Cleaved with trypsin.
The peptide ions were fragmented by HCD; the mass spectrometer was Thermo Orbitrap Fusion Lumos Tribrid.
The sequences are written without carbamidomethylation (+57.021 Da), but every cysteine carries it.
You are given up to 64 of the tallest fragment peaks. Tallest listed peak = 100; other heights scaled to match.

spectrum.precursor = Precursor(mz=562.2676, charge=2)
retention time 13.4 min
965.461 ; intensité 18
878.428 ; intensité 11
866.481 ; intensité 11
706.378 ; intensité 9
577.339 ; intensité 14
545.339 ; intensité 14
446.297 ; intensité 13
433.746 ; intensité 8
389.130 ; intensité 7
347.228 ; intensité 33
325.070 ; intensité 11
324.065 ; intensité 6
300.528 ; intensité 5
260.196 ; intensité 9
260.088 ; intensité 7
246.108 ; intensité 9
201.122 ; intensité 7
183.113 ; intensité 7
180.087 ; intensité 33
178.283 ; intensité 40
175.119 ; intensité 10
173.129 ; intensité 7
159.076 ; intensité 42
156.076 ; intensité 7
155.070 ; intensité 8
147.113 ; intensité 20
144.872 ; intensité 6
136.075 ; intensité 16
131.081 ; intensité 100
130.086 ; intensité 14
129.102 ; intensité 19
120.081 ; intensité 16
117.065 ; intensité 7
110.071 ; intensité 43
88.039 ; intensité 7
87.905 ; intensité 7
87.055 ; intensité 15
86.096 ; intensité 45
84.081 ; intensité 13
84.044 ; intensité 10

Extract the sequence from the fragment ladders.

With m/z 562.2676 and charge 2+, the precursor has a neutral mass of 1122.521 Da.

y ladder (C-terminus first), start = water + proton (19.018):
y1 147.113: +128.095 = K
y2 260.196: +113.083 = L/I
y3 347.228: +87.032 = S
y4 446.297: +99.069 = V
y5 577.339: +131.042 = M
y6 706.378: +129.039 = E
y8 878.428: +172.050 = tentatively D + G, order unknown
y9 965.461: +87.033 = S
Remainder from the last y ion to MH+: 158.07 = tentatively A + S, or G + T, order unknown

The b series is read from the N-terminus and starts from a proton (1.007):
b2 159.076: +158.069 = tentatively A + S, or G + T, order unknown
b3 246.108: +87.032 = S

Combined: [gap 158.069]S[gap 172.050]EMVSLK. These steps give only the mass of each gap. L is written for L/I.

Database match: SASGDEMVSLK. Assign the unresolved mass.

The gap of 158.069 is SA, calculated 158.069.
The gap of 172.050 is GD, calculated 172.048.
The whole peptide comes to 1122.523 Da, against 1122.521 measured.

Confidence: firm
Peak identities: {"84.044": "imm(E-H2O)", "84.081": "imm(K-NH3)", "86.096": "imm(L/I)", "88.039": "imm(D)", "129.102": "y1-H2O", "130.086": "y1-NH3", "131.081": "a2", "147.113": "y1", "159.076": "b2", "173.129": "int(SL-CO)", "183.113": "int(SL-H2O)", "201.122": "int(SL)", "246.108": "b3", "260.088": "int(SGD)", "260.196": "y2", "347.228": "y3", "389.130": "int(SGDE)", "446.297": "y4", "577.339": "y5", "706.378": "y6", "878.428": "y8", "965.461": "y9"}